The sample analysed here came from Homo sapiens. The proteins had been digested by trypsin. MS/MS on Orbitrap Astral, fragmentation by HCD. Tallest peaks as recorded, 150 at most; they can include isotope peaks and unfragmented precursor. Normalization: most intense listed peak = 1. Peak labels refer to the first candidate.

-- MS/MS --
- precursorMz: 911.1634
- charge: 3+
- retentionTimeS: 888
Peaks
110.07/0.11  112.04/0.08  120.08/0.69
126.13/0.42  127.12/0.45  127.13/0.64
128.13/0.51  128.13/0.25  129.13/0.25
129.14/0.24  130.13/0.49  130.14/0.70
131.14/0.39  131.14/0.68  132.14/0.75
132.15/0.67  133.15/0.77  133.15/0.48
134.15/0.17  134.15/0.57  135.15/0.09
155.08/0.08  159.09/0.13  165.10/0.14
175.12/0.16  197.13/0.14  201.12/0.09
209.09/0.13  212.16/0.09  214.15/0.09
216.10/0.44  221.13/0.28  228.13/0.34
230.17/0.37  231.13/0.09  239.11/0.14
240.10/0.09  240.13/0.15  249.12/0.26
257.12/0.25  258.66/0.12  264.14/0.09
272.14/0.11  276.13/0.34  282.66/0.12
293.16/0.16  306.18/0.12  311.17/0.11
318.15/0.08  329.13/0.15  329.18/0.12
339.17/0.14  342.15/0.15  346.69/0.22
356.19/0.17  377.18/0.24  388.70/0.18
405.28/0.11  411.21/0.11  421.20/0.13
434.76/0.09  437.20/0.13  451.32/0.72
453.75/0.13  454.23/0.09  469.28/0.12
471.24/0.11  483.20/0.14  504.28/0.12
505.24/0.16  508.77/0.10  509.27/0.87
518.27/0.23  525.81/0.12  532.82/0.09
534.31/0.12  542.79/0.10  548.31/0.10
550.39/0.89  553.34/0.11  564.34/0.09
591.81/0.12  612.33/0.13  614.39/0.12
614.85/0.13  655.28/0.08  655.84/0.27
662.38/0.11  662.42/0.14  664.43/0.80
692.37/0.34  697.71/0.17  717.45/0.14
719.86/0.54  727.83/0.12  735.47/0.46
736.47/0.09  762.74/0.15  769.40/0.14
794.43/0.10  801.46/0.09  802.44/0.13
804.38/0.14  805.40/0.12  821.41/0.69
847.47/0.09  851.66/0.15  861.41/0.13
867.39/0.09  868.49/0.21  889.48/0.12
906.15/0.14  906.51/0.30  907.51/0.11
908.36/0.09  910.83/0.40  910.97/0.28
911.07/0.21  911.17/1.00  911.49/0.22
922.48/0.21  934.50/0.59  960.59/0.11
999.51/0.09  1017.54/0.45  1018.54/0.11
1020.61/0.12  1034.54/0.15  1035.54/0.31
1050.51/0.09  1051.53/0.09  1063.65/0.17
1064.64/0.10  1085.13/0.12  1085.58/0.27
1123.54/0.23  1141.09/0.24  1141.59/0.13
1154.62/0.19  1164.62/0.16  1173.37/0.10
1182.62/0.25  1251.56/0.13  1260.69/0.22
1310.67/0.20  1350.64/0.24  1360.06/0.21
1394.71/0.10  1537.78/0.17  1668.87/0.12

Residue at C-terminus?
Lysine, symbol K.

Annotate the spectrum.
- y1 +K(+304.21), 451.32
- y2 +V, 550.39
- y3 +N, 664.43
- y4 +A, 735.47
- y7 +SQI, 1063.65
- b3 +(+304.21)-MQQ, 692.37
- b4 +E, 821.41
- b5 +I, 934.50
- b6 +T, 1035.54
- b7 +F, 1182.62
- b8 +Q, 1310.67
- b10 +QV, 1537.78
- b4-NH3, 804.38
- b6-H2O, 1017.54
- a5, 906.51
- a7, 1154.62
- precursor^3, 911.17
- int. SQI-H2O, 311.17
- int. VMS, 318.15
- int. SQI, 329.18
- int. QQV, 356.19
- int. TFQ, 377.18
- int. TFQQ, 505.24
- imm F, 120.08
- reporter ion, 126.13
- reporter ion, 127.12
- reporter ion, 127.13
- reporter ion, 128.13
- reporter ion, 128.13
- reporter ion, 129.13
- reporter ion, 129.14
- reporter ion, 130.13
- reporter ion, 130.14
- reporter ion, 131.14
- reporter ion, 131.14
- reporter ion, 132.14
- reporter ion, 132.15
- reporter ion, 133.15
- reporter ion, 133.15
- reporter ion, 134.15
- reporter ion, 134.15
- reporter ion, 135.15
- y4 M+1, 736.47
- a5 M+1, 907.51
- b6-H2O M+1, 1018.54

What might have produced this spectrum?
* (+304.21)-MQQEITFQQVMSQIANVK(+304.21) | almost certain, 99%

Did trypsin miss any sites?
None.

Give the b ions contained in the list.
b3, b4, b5, b6, b7, b8 and b10.

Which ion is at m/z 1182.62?
The ion at m/z 1182.62 is b7, corresponding to the first 7 residues (MQQEITF), charge 1+.

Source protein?
Mitochondrial calcium uniporter regulator 1 (MCUR1, Q96AQ8), residues 211 to 228.